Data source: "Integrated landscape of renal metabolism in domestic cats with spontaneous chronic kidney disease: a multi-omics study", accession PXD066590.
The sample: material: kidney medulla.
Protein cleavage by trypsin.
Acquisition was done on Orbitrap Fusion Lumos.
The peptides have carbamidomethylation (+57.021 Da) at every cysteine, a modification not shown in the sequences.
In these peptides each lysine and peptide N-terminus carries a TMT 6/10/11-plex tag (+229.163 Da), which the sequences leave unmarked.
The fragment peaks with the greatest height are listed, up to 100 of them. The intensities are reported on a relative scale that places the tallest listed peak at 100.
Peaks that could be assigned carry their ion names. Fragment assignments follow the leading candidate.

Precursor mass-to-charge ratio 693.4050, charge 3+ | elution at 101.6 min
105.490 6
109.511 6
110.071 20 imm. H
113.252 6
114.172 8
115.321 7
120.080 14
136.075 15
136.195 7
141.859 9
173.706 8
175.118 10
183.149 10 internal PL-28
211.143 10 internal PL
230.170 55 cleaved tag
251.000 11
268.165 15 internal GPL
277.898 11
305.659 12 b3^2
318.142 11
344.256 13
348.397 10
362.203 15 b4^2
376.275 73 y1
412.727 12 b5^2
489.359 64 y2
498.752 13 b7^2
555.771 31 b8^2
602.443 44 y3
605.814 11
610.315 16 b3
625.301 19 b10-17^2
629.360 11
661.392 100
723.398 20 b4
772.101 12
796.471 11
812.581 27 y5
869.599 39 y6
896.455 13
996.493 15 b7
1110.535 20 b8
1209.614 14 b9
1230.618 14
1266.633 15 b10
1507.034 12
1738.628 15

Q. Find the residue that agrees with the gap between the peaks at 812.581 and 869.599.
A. The residue matching the gap of 57.018 is glycine (G), residue mass 57.021.

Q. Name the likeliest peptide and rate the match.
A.
1. HNELTGDNVGPLILK | 99%